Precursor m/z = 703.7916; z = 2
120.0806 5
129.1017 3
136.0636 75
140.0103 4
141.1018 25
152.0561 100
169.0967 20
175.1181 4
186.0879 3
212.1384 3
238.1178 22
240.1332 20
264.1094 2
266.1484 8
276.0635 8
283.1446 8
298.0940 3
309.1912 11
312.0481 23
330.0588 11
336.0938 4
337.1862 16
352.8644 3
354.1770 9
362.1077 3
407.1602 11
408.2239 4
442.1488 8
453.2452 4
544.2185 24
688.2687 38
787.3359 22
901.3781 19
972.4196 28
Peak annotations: y3 (407.1602) | y4 (544.2185) | y6 (688.2687) | y7 (787.3359) | y8 (901.3781) | y9 (972.4196) | b2 (169.0967) | b3 (336.0938) | b3-H3PO4 (238.1178) | b4-H3PO4 (337.1862) | b5-H3PO4 (408.2239) | a2 (141.1018) | internal AN (186.0879) | internal C[+57.0215]D (276.0635) | internal HC[+57.0215] (298.0940) | internal GSHC[+57.0215] (442.1488)
Interpretation: APS[+79.9663]VANVGSHC[+57.0215]DL (0.99)
Calculated mass: 1405.5697 Da
Bond coverage: 8 of 12
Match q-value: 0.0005
Observed mass: 1405.569 Da
Order not shown by the fragments: A1-P2, G8-S9, C11-L13

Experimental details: Taxon: Homo sapiens. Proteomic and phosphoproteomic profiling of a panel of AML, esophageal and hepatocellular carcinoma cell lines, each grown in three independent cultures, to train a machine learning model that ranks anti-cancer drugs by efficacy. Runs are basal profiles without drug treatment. Sample details: material: cancer cell line. The protein sample was treated with trypsin for digestion. Recorded on Q Exactive Plus.